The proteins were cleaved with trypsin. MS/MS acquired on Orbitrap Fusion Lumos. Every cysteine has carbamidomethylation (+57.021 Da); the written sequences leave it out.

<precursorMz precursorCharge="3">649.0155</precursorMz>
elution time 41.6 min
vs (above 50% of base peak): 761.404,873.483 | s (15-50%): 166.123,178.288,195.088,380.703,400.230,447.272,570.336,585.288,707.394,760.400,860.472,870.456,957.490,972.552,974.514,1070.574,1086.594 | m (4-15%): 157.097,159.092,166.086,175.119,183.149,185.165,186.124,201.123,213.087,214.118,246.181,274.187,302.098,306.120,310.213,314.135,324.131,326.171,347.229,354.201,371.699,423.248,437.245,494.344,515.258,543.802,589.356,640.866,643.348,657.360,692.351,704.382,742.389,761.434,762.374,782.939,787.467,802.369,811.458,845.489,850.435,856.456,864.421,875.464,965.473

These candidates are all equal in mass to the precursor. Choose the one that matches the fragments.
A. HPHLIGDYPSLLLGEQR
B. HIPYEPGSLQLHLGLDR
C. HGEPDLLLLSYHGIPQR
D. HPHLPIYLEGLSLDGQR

C = HGEPDLLLLSYHGIPQR.

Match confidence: 0.99
Assignments:
175.12 y1
195.09 b2
306.12 b3-H2O
324.13 b3
326.17 internal-PDL
354.20 y6^2+
400.23 y3
570.34 y5
707.39 y6
762.37 b7
811.46 y14^2+
870.46 y7
875.46 b8
957.49 y8
1070.57 y9